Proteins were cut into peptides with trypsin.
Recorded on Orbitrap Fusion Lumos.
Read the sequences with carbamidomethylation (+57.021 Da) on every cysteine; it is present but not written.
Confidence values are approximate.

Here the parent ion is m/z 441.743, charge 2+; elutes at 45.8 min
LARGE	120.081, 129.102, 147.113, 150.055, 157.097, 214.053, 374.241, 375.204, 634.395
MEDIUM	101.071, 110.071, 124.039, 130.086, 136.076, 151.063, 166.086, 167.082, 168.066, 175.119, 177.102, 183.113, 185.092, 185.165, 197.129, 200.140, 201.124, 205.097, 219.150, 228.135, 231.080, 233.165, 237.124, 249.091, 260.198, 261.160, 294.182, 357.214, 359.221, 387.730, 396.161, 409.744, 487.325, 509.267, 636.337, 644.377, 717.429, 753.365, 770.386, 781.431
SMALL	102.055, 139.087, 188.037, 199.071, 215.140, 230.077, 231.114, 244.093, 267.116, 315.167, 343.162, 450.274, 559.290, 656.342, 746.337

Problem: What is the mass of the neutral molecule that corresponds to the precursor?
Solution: Result 881.471 Da; calc: (m/z − 1.00728) × 2.

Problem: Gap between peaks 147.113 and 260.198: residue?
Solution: Between the peaks lies a gap of 113.085, matching leucine or isoleucine (L/I), for which the residue mass is 113.084.

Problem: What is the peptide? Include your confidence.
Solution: TM[+15.9949]FLNLK - confident

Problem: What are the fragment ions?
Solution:
120.081 Imm-F
634.395 y5
129.102 y1-H2O
147.113 y1
375.204 internal-FLN
374.241 y3
130.086 y1-NH3
185.092 b2-CH4SO
487.325 y4
260.198 y2
249.091 b2
357.214 y3-NH3
409.744 p-CH4SO^2
717.429 y6-CH4SO
781.431 y6
396.161 b3
231.080 b2-H2O
559.290 b5-CH4SO

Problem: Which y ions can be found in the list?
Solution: y1, y2, y3, y4, y5 and y6.

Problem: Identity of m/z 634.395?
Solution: Assignment for m/z 634.395: y5, i.e. the last 5 residues (FLNLK), charge 1+.

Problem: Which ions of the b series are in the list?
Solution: b2 and b3.

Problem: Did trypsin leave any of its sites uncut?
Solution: Zero missed sites.